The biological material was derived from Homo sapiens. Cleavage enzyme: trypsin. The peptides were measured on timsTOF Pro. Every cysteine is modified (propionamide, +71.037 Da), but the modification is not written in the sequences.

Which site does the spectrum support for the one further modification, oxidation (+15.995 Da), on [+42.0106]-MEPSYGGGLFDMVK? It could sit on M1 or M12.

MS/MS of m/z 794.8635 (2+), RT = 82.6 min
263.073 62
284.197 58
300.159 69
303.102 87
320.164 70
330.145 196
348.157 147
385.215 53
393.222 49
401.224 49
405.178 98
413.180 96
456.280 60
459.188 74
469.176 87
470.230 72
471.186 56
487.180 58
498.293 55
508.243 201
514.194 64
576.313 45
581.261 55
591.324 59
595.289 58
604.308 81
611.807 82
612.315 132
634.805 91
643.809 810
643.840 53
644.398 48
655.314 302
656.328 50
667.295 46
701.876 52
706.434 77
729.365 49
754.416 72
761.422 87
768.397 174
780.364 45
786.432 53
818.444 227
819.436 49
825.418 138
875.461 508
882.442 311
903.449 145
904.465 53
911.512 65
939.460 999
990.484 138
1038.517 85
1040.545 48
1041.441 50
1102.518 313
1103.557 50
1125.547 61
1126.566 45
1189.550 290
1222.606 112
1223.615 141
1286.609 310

M12 carries the modification: [+42.0106]-MEPSYGGGLFDM[+15.9949]VK. M12 fits y12^2 at 643.809, y9 at 939.460 and y10 at 1102.518; the alternative, M1, fails to.

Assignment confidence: 99%
Annotated peaks: 303.102 [b2] | 330.145 [PSY-18 internal] | 348.157 [PSY internal] | 393.222 [y3] | 405.178 [PSYG internal] | 459.188 [a4] | 469.176 [b4-18] | 470.230 [y9^2] | 487.180 [b4] | 508.243 [y4] | 595.289 [y11^2] | 611.807 [y12-64^2] | 634.805 [y12-18^2] | 643.809 [y12^2] | 655.314 [y5] | 761.422 [y7-64] | 768.397 [y6] | 818.444 [y8-64] | 825.418 [y7] | 875.461 [y9-64] | 882.442 [y8] | 939.460 [y9] | 1102.518 [y10] | 1189.550 [y11] | 1222.606 [y12-64] | 1223.615 [y12-64 13C] | 1286.609 [y12]